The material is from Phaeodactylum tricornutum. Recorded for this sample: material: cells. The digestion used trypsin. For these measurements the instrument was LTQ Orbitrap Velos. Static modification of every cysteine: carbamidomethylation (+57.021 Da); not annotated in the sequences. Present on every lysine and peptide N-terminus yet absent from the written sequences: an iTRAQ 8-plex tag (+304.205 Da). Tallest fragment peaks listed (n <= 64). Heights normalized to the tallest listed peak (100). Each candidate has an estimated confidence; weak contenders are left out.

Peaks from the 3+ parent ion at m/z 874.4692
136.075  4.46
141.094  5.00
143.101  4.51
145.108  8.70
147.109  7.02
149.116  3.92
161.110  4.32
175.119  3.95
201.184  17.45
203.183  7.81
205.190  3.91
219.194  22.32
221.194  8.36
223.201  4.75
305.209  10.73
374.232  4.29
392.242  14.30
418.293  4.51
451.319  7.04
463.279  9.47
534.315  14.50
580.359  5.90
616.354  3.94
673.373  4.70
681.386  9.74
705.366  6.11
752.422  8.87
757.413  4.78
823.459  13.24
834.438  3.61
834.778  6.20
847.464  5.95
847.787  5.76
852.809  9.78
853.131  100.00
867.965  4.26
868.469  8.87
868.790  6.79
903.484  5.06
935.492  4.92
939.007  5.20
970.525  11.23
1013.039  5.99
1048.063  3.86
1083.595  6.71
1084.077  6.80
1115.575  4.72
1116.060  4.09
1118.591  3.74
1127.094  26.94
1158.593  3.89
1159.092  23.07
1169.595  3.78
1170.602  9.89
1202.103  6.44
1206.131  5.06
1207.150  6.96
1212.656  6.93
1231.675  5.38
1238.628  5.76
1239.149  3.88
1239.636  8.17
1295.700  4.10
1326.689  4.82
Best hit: SAAFAAFLENPM(ox)ISRDEK
P(correct): 99%
Formula: C102[13C]14H185N29[15N]2O35S; Theoretical neutral mass: 2620.3780 Da; Bonds covered: 12 of 17; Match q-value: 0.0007; Source protein: ATP synthase subunit O, mitochondrial (PTTT1_LOCUS46706, A0A8J9SHL9); Neutral mass: 2620.386 Da; Order not fixed by the main ion series: P11-D16
Assignments: 305.209 [whole tag]; 392.242 [b1]; 451.319 [y1]; 463.279 [b2]; 534.315 [b3]; 580.359 [y2]; 673.373 [y9-CH4SO 2+]; 681.386 [b4]; 705.366 [y9 2+]; 752.422 [b5]; 823.459 [b6]; 853.131 [parent-CH4SO 3+]; 868.469 [parent-H2O 3+]; 868.790 [parent-NH3 3+]; 903.484 [y13-CH4SO 2+]; 935.492 [y13 2+]; 970.525 [b7]; 1083.595 [b8]; 1115.575 [y17 2+]; 1212.656 [b9]; 1295.700 [y8]; 1326.689 [b10]